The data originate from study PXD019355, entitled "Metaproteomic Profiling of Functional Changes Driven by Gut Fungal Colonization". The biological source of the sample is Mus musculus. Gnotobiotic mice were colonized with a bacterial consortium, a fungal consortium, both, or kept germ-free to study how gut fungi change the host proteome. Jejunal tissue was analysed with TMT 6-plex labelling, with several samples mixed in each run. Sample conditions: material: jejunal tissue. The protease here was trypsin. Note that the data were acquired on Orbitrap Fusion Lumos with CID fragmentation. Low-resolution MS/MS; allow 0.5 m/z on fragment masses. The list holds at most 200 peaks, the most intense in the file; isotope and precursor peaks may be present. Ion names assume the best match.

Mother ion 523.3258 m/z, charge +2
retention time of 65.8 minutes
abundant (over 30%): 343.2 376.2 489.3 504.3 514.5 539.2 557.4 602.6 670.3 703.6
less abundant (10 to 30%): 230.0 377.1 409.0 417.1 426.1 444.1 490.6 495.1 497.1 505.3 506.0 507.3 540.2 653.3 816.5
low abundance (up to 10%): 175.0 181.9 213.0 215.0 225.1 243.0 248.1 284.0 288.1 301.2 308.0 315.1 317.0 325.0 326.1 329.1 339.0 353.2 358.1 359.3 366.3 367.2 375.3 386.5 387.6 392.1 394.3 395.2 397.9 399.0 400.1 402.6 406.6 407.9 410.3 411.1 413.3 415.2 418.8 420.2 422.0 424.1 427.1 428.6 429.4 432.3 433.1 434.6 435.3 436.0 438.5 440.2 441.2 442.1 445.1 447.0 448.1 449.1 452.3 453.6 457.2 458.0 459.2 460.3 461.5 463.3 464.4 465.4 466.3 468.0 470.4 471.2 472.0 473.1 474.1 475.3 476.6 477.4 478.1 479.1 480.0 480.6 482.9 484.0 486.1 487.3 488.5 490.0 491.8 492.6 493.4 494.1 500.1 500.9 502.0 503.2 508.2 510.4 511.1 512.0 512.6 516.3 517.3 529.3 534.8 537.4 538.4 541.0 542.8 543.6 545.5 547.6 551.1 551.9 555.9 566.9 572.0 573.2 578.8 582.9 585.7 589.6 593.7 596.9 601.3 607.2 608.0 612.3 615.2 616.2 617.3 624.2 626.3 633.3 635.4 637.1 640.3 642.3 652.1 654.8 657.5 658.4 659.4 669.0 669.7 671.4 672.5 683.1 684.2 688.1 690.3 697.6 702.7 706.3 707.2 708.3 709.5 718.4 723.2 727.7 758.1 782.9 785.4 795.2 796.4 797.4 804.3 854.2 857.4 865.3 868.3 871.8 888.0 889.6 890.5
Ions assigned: [(376.2, "y1 +K(tmt)"), (489.3, "y2 +L"), (602.6, "y3 +L"), (703.6, "y4 +T"), (816.5, "y5 +I"), (409.0, "y5^2"), (230.0, "b2 +ND"), (343.2, "b3 +I"), (444.1, "b4 +T"), (557.4, "b5 +L"), (670.3, "b6 +L"), (326.1, "b3-NH3"), (426.1, "b4-H2O"), (539.2, "b5-H2O"), (653.3, "b6-NH3"), (315.1, "a3"), (514.5, "prec-H2O^2"), (377.1, "y1 isotope"), (445.1, "b4 isotope"), (671.4, "b6 isotope")]
Likeliest peptide: NDITLLK(tmt)
Confidence: highly likely
Elemental formula: C44[13C]4H85N10[15N]O14; Theoretical neutral mass: 1044.6382 Da; Mass error: -1.1 ppm; Intensity explained: 52%; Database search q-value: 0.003; Order not shown by the fragments: N1-D2